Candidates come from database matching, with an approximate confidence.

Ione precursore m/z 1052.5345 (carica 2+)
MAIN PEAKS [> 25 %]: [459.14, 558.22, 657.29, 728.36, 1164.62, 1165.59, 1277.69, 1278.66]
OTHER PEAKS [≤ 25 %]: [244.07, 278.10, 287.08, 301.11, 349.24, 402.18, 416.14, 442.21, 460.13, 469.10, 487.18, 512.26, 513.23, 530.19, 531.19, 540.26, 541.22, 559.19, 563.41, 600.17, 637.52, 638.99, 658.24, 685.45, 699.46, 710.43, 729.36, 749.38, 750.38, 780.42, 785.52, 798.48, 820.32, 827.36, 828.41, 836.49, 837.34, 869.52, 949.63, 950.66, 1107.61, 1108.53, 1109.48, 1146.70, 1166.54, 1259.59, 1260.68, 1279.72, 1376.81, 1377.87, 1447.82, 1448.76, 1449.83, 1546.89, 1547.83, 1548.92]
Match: [+43.0058]-DQDGVVAVIGGTLSGETLAMK
Confidence: good
Chemical formula: C88H150N24O33S
Monoisotopic mass: 2103.0518 Da
Matched intensity: 79%
Cleavages seen: 15 of 20
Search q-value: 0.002
Precursor neutral mass: 2103.054 Da
Order not shown by the fragments: D1-Q2, G11-T12, G15-E16, T17-L18, M20-K21
Assignments: [(278.10, "y2"), (287.08, "b2"), (349.24, "y3"), (402.18, "b3"), (442.21, "b4-NH3"), (459.14, "b4"), (460.13, "b4 13C"), (530.19, "a5"), (540.26, "b5-H2O"), (558.22, "b5"), (559.19, "b5 13C"), (563.41, "y5"), (657.29, "b6"), (658.24, "b6 13C"), (710.43, "b7-H2O"), (728.36, "b7"), (729.36, "b7 13C"), (749.38, "y7"), (827.36, "b8"), (836.49, "y8"), (837.34, "y8 13C"), (949.63, "y9"), (1107.61, "y11"), (1108.53, "y11 13C"), (1146.70, "y12-H2O"), (1164.62, "y12"), (1165.59, "y12 13C"), (1277.69, "y13"), (1278.66, "y13 13C"), (1376.81, "y14"), (1377.87, "y14 13C"), (1447.82, "y15"), (1448.76, "y15 13C"), (1546.89, "y16"), (1547.83, "y16 13C")]

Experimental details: Pooled cell aggregates bead-beaten, 30 kDa filter washed, FASP with DTT/iodoacetamide and trypsin; nanoLC C18 30 min gradient, Orbitrap Fusion Lumos positive ESI data-dependent acquisition, label-free. Sample details: organism: enrichment culture (Acetobacterium wieringae and Comamonas sp.); material: cells; medium: H2/bicarbonate minimal medium; treatment: no isoprene; time: 10 days. Digestion enzyme: trypsin. Which instrument and fragmentation? Orbitrap Fusion Lumos and HCD. Low-resolution MS/MS; allow 0.5 m/z on fragment masses.